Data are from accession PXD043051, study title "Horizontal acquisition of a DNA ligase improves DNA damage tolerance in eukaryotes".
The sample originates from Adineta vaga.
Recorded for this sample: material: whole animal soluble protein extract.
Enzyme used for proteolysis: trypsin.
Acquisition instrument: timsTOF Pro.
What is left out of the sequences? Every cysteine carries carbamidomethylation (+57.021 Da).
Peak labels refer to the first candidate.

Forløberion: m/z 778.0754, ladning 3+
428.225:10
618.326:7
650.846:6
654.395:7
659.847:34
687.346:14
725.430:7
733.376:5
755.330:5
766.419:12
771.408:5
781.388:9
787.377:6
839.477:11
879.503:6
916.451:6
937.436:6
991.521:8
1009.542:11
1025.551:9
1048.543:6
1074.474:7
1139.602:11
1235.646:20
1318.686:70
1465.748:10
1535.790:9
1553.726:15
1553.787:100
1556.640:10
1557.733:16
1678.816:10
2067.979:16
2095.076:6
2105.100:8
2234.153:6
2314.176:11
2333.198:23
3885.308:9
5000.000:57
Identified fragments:
428.225 y4
654.395 y6 +LI
725.430 y7 +A
839.477 y8 +N
1025.551 y9 +W
781.388 b8
991.521 b10 +PL
1048.543 b11 +G
1678.816 b17
Best candidate: SGTGIHIDPLGTSAWNALISGHK, 90%
Modifications: none; Calculated monoisotopic mass: 2331.1971 Da; Precursor error: +3.1 ppm; Bond coverage: 8 of 22; Neutral mass: 2331.204 Da; Residues whose order the peaks leave open: S1-D8, P9-L10, T12-A14, S20-K23